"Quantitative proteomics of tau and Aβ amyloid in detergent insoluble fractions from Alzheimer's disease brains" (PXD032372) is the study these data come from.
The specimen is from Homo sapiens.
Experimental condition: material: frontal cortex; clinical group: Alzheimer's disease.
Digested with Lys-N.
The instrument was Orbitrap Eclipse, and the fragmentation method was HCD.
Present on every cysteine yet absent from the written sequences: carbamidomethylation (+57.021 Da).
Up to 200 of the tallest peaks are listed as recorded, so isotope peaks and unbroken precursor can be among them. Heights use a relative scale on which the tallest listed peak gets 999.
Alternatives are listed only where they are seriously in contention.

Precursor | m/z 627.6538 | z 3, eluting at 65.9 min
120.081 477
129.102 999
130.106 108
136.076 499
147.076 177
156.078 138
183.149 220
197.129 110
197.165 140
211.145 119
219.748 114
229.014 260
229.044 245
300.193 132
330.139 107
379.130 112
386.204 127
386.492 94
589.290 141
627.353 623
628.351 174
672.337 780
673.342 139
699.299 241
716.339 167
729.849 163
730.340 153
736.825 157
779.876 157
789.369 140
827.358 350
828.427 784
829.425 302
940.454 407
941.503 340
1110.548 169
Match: KEDYYQILGVPRNASQ, 90%
Mods: none | Molecular formula: C83H129N23O27 | Mass error: -1.7 ppm | Share of listed intensity explained: 46% | Backbone bonds with an ion: 7 of 15 | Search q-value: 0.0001 | Protein match: DnaJ homolog subfamily A member 3, mitochondrial (DNAJA3, Q96EY1) | Position in protein: 91-106 | Species: Homo sapiens
Peak assignments:
m/z 136.076: Y immonium
m/z 147.076: y1+
m/z 197.129: int(VP)
m/z 386.204: y7++
m/z 672.337: y6+
m/z 673.342: y6+ M+1
m/z 699.299: b5+
m/z 827.358: b6+
m/z 828.427: y8+
m/z 829.425: y8+ M+1
m/z 940.454: b7+
m/z 941.503: y9+
m/z 1110.548: b9+